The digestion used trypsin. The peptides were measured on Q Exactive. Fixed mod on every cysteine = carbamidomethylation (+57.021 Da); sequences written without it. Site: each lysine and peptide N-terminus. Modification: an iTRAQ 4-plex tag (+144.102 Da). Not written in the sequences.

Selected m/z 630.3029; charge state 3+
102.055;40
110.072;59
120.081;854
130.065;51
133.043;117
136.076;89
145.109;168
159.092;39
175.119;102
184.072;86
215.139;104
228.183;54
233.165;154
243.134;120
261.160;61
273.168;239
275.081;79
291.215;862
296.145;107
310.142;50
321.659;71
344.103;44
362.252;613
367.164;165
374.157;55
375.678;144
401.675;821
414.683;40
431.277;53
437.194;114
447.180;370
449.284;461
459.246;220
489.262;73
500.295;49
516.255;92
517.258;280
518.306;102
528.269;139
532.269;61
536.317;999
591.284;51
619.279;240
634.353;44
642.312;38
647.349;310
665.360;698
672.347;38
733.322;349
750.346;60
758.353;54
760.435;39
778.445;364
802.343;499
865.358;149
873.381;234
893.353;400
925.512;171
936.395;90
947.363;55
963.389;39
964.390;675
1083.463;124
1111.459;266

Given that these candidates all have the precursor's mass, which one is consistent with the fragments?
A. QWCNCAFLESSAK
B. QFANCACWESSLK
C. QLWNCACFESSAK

A: QWCNCAFLESSAK. Ion types: b and y; matched: 14 for A, 2 for B and 6 for C.

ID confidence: confident, 99%
Assigned peaks:
291.22  y1
362.25  y2
449.28  y3
536.32  y4
665.36  y5
778.45  y6
925.51  y7
273.17  b1
459.25  b2
619.28  b3
733.32  b4
893.35  b5
964.39  b6
1111.46  b7
431.28  y3-18
518.31  y4-18
647.35  y5-18
760.44  y6-18
947.36  b6-17
591.28  a3
865.36  a5
936.40  a6
1083.46  a7
215.14  internal LE-28
233.17  internal FL-28
243.13  internal LE
261.16  internal FL
275.08  internal CN
102.06  imm(E)
120.08  imm(F)
133.04  imm(C(cam))
159.09  imm(W)
145.11  intact tag